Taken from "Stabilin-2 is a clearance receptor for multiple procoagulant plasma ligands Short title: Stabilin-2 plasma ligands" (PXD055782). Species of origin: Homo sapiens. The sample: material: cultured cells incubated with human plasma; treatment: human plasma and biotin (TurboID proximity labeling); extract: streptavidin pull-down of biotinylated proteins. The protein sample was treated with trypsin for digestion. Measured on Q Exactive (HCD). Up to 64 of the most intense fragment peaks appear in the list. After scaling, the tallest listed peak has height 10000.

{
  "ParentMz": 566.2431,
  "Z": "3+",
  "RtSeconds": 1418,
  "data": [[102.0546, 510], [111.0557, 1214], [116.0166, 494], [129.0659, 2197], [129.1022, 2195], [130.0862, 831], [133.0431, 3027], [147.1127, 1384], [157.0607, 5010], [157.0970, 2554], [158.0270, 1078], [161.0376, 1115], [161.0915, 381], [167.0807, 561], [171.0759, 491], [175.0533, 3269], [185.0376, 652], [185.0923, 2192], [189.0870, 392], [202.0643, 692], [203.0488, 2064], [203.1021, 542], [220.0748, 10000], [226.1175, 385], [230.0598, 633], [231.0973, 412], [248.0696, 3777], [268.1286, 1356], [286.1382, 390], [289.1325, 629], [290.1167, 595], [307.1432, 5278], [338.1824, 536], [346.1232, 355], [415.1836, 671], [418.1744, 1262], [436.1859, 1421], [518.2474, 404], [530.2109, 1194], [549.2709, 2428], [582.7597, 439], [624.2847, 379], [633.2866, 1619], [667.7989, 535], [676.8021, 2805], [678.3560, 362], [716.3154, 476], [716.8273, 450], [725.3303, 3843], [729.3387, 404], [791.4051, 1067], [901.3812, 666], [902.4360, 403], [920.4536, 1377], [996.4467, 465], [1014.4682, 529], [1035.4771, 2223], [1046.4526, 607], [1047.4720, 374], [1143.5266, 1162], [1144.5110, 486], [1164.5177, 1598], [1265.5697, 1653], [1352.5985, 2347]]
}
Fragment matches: 220.07 (a2); 307.14 (y2); 725.33 (y12^2); 248.07 (b2); 133.04 (a1); 676.80 (y11^2); 157.10 (int(SP-CO)); 549.27 (y4); 1352.60 (y11); 1035.48 (y8); 129.10 (y1-H2O); 185.09 (int(SP)); 1265.57 (y10); 633.29 (y10^2); 1164.52 (y9); 436.19 (y3); 147.11 (y1); 920.45 (y7); 268.13 (int(PST-H2O)); 418.17 (y3-H2O); 530.21 (int(PSTED)); 791.41 (y6); 130.09 (y1-NH3); 415.18 (int(PSTE)); 230.06 (b2-H2O); 289.13 (y2-H2O); 290.12 (y2-NH3); 167.08 (int(SP-H2O)); 203.10 (int(TE-CO)); 667.80 (y11-H2O^2); 102.05 (immonium E); 171.08 (int(ST-H2O)); 582.76 (y9^2); 231.10 (int(TE)); 518.25 (y8^2); 902.44 (y7-H2O); 189.09 (int(ST)); 286.14 (int(PST)); 161.09 (int(ST-CO)); 624.28 (y10-H2O^2); 346.12 (int(TED))
Best hit: C(+57.02)SPSTEDENKLEC(+57.02)K (high)
Modified residues: carbamidomethylation on C1 and carbamidomethylation on C13; Elemental formula: C66H109N19O29S2; Calculated monoisotopic mass: 1695.7080 Da; Mass error: -0.3 ppm; Matched intensity: 73%; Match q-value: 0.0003; Protein: Stabilin-2 (STAB2, Q8WWQ8); Protein positions: 210-223; Organism: Homo sapiens; Residues whose order the peaks leave open: C1-S2, N9-K10